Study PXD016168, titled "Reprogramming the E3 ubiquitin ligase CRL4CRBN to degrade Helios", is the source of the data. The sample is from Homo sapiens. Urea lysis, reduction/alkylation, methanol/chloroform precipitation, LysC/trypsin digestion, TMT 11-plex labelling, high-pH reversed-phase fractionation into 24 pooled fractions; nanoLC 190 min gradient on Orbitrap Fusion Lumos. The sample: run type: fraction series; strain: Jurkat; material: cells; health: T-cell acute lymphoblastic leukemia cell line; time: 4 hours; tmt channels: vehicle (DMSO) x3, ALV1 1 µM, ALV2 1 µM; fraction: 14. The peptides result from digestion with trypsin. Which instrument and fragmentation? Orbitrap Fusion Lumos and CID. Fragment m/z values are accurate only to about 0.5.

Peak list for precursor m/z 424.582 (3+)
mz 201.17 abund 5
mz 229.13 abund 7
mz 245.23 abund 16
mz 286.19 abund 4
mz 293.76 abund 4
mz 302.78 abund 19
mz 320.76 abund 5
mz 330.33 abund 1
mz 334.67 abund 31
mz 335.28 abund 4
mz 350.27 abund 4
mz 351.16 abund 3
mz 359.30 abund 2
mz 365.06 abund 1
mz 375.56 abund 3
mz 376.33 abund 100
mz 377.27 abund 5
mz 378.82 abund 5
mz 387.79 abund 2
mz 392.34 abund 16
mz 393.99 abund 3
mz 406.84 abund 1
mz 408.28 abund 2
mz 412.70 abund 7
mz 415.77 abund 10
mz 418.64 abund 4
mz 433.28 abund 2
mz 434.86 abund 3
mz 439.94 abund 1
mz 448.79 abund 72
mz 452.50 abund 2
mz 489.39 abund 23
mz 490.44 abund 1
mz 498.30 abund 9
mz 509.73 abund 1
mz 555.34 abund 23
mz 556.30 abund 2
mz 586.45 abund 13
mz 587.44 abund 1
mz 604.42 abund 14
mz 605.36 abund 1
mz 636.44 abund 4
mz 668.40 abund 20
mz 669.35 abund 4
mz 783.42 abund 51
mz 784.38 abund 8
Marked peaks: {"376.33": "y1", "489.39": "y2", "245.23": "y2++", "604.42": "y3", "302.78": "y3++", "387.79": "y5++", "498.30": "b4", "555.34": "b5", "668.40": "b6", "334.67": "b6++", "783.42": "b7", "392.34": "b7++", "448.79": "b8++", "586.45": "y3-H2O", "350.27": "y4-H2O++", "378.82": "y5-H2O++", "377.27": "y1 isotope", "490.44": "y2 isotope", "556.30": "b5 isotope", "587.44": "y3-H2O isotope", "605.36": "y3 isotope", "669.35": "b6 isotope", "784.38": "b7 isotope"}
Shortlist:
  HNVFGLDLK[+229.1629] 0.99
Molecular formula: C56[13C]4H95N14[15N]O15
Calculated mass: 1270.7237 Da
Bonds covered: 5 of 8
Organism: Homo sapiens
Stretches of unproven order: H1-F4